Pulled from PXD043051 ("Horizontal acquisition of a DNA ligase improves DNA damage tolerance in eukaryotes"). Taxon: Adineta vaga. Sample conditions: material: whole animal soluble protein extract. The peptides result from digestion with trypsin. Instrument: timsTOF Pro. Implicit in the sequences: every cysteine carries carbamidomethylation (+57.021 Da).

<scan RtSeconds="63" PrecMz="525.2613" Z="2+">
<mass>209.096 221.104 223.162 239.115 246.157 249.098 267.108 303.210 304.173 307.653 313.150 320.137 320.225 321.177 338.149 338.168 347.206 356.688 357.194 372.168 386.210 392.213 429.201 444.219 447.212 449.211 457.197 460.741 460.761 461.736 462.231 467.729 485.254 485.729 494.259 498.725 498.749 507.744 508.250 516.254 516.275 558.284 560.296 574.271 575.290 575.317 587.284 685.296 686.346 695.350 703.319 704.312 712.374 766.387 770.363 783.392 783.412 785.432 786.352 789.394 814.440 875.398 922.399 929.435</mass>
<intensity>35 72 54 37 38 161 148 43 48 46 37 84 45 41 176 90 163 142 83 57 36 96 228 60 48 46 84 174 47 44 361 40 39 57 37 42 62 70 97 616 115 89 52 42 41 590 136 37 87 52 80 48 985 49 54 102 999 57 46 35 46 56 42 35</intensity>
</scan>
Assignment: EHAHIDTAR 99%
Modified residues: none
Monoisotopic mass: 1048.5050 Da
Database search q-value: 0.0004
Fragment assignments: a2 at 239.115, y2 at 246.157, b2-H2O at 249.098, b2 at 267.108, b3-H2O at 320.137, b3 at 338.149, y3 at 347.206, y6++ at 356.688, y7++ at 392.213, b8-H2O++ at 429.201, y4-H2O at 444.219, b4-H2O at 457.197, y8++ at 460.741, y4 at 462.231, precursor-H2O++ at 516.254, y5-NH3 at 558.284, y5 at 575.317, b6-H2O at 685.296, y6-NH3 at 695.350, b6 at 703.319, y6 at 712.374, y7-NH3 at 766.387, y7 at 783.412, b7-H2O at 786.352, b8 at 875.398